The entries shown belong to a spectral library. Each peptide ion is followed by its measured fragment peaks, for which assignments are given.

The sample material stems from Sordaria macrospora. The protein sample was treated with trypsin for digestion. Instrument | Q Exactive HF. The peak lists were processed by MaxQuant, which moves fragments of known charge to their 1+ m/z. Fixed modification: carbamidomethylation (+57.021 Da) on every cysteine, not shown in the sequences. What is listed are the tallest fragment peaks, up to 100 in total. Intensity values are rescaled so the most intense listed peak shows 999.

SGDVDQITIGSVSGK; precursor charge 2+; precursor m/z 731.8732
101.0717 23 imm(Q)
102.0558 14
117.0664 41 a2
120.0818 29
129.0663 13
129.1027 114 y1-H2O
130.0868 36 y1-NH3
133.0620 11
136.0763 29
145.0612 178 b2
147.0771 11
147.1133 92 y1
169.0977 14
175.1195 41
186.1245 30 y2-H2O
187.1083 183 y2-NH3
188.1030 77
197.1294 14 int IT-H2O
201.1242 12
204.1346 147 y2
214.1568 14 int QI-CO
215.1034 79 int DV
215.1402 29 int IT
226.0821 11
226.1199 36
227.0677 10
242.0786 23 b3-H2O
242.1507 23 int QI
243.1342 14
244.0936 140 int DQ
244.1270 11
246.1560 12
260.0883 999 b3
291.1670 398 y3
298.1411 32
301.1878 10
312.1558 11
313.1522 39
330.1320 33 int DVD
331.1624 212 a4
341.1469 29 b4-H2O
343.1624 51 int VDQ
357.1070 24
357.1790 29 int DQI
359.1557 92 b4
375.1175 39
387.1520 13 int GDVD
390.2353 87 y4
422.2402 12
428.1833 11
440.2137 12
446.1931 13
456.1701 45 b5-H2O
473.1981 24
474.1823 77 b5
477.2651 79 y5
491.2106 15
516.2774 13 y6-H2O
534.2894 455 y6
567.2108 11
584.2227 58
602.2400 63 b6
647.3767 160 y7
670.3121 11
697.3420 13
715.3349 15
748.4224 500 y8
861.5068 237 y9
971.5487 12 y10-H2O
972.5490 47
973.5383 27
989.5677 59 y10
1104.5872 185 y11
Match probability: 99%

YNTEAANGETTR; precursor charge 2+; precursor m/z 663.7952
93.6718 40
106.0789 43
110.0711 50
136.0760 999 imm(Y)
175.1199 56 y1
216.0984 48 int NT
222.1712 98
230.1122 60
233.0925 228
261.0877 89 b2-NH3
278.1134 299 b2
377.2191 39 y3
379.1601 48 b3
401.4444 45
547.7220 47
563.2752 99 y5
677.3214 56 y6
678.3084 76
748.3517 119 y7
819.3875 264 y8
843.3886 40
1049.4814 56 y10
1050.4691 72
Match probability: 90%